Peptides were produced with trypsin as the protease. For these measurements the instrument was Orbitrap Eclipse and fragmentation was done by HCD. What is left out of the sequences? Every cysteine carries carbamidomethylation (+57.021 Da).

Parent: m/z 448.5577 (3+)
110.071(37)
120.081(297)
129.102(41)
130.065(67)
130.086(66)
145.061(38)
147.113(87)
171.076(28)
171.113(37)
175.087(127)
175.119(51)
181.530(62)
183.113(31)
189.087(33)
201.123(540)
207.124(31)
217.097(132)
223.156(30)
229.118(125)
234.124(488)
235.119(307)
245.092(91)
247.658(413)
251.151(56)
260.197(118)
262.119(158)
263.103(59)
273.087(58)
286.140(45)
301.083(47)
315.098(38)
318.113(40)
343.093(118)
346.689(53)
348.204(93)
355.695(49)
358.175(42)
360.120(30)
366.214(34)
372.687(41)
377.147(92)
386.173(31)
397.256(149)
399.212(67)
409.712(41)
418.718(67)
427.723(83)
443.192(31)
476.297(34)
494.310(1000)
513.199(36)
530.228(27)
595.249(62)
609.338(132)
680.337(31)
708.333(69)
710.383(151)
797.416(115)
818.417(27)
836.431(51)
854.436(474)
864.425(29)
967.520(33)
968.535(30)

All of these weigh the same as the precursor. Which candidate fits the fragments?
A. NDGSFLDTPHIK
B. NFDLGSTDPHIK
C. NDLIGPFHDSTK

Result: B, NFDLGSTDPHIK. Matches (b and y ions) = 7 for A, 15 for B and 1 for C.

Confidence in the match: 99%
Fragment assignments: 147.113 y1 +K; 260.197 y2 +I; 397.256 y3 +H; 494.310 y4 +P; 247.658 y4(2+); 609.338 y5 +D; 710.383 y6 +T; 355.695 y6(2+); 797.416 y7 +S; 399.212 y7(2+); 854.436 y8 +G; 427.723 y8(2+); 967.520 y9 +L; 262.119 b2 +NF; 377.147 b3 +D; 129.102 y1-18; 130.086 y1-17; 476.297 y4-18; 346.689 y6-18(2+); 836.431 y8-18; 418.718 y8-18(2+); 245.092 b2-17; 360.120 b3-17; 530.228 b5-17; 234.124 a2; 145.061 int GS; 171.076 int ST-18; 171.113 int LG; 189.087 int ST; 201.123 int DL-28; 207.124 int PH-28; 223.156 int HI-28; 229.118 int DL; 235.119 int PH; 251.151 int HI; 263.103 int FD; 286.140 int DLG; 348.204 int PHI; 110.071 imm H; 120.081 imm F